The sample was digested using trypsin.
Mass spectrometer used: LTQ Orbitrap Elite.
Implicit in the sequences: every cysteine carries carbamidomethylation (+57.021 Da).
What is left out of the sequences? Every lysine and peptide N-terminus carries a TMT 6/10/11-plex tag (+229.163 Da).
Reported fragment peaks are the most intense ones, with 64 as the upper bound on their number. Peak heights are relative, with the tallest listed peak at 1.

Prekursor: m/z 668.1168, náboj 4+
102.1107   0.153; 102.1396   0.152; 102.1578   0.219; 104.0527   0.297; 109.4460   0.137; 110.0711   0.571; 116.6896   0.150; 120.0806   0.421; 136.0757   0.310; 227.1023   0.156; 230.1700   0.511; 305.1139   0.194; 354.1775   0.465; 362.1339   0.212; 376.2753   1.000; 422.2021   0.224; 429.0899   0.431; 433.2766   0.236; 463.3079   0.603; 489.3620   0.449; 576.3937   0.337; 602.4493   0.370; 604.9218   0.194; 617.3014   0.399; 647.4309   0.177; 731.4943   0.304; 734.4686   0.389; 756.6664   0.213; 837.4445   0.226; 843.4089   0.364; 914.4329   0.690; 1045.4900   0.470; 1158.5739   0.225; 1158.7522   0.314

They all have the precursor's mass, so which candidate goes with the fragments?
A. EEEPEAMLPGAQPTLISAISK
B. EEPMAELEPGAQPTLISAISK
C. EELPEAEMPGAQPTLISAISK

Result: A, EEEPEAMLPGAQPTLISAISK. How many b and y ions does each candidate match? 11 for A, 7 for B and 7 for C.

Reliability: very strong, 99%
Ions assigned: y1 at 376.2753, y2 at 463.3079, y3 at 576.3937, y4 at 647.4309, y5 at 734.4686, y9 at 1158.7522, b3 at 617.3014, b5 at 843.4089, b6 at 914.4329, b7 at 1045.4900, b8 at 1158.5739, int. EP at 227.1023, int. PGAQ at 354.1775, imm. M at 104.0527, intact tag at 230.1700